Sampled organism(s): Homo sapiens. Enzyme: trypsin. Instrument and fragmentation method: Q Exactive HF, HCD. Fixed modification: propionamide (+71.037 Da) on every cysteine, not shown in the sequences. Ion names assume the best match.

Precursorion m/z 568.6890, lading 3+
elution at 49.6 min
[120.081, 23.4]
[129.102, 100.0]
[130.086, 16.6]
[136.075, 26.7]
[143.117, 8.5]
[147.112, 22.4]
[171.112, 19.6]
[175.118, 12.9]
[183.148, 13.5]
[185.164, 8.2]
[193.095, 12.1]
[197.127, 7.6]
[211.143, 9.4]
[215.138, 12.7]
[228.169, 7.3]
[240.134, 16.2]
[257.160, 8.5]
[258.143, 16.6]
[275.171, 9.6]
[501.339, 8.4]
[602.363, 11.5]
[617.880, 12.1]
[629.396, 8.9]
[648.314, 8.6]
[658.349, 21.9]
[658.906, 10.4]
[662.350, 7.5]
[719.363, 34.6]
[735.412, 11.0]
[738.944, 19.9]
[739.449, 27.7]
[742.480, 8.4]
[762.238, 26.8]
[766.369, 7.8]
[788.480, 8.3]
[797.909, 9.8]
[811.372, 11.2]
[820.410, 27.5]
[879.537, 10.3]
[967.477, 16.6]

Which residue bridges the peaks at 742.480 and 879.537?
The separation is 137.057, consistent with histidine (H) at residue mass 137.059.

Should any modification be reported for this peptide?
No, none.

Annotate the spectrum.
y1-H2O = 129.102, y12^2+ 13C = 739.449, y1 = 147.112, y12^2+ = 738.944, y2-NH3 = 258.143, y1-NH3 = 130.086, y10^2+ = 617.880, b10^2+ = 602.363, b11^2+ = 658.906, y7 = 879.537, y2 = 275.171, b2-NH3 = 211.143, y5 = 629.396, y2-H2O = 257.160, y4 = 501.339, y6 = 742.480, y13^2+ = 788.480, b2 = 228.169

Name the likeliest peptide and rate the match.
1) KVIEKVQHIQLLQK - 99%

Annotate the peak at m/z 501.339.
The ion observed at m/z 501.339 is y4. It represents the last 4 residues (LLQK), charge 1+.

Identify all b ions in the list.
b2, b10 and b11.